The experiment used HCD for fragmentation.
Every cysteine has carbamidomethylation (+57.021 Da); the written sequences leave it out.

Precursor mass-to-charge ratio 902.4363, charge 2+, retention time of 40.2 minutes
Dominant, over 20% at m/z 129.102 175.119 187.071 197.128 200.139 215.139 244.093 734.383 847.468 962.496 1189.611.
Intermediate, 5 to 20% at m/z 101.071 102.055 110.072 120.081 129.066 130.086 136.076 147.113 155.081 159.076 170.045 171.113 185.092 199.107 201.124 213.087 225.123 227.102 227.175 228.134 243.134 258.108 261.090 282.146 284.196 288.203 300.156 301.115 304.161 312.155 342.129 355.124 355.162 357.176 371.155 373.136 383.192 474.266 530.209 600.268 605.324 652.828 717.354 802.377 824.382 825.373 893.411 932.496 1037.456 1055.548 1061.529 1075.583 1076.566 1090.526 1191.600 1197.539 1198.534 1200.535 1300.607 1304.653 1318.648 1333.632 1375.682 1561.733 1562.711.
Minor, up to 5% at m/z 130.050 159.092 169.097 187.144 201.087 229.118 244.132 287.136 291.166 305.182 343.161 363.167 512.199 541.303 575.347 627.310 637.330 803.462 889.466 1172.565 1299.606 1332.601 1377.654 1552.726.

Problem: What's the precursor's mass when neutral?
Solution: Evaluating 2 × (m/z − 1.00728) gives 1802.858 Da.

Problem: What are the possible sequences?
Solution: EIGEGENLDLPYGLER (0.90)

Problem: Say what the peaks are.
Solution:
102.055: a1
136.076: Imm-Y
159.076: internal GE-CO
171.113: internal IG
175.119: y1
187.071: internal GE
200.139: internal NL-CO
201.124: internal LD-CO
215.139: a2
225.123: b2-H2O
228.134: internal NL
229.118: internal LD
243.134: b2
244.093: internal EN
282.146: b3-H2O
287.136: y2-NH3
300.156: b3
301.115: internal GEN
304.161: y2
343.161: internal NLD
357.176: internal ENL
373.136: internal GEGE
474.266: y4
637.330: y5
717.354: y6-NH3
734.383: y6
824.382: b8-H2O
847.468: y7
962.496: y8
1075.583: y9
1189.611: y10
1318.648: y11
1375.682: y12
1561.733: y14

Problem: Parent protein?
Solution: Peptidyl-prolyl cis-trans isomerase FKBP4 (FKBP4, Q02790), residues 191 to 206.

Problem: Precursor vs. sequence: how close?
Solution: That is an error of -5.9 ppm, since the calculated m/z is 902.4416.

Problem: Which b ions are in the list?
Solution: b2 and b3.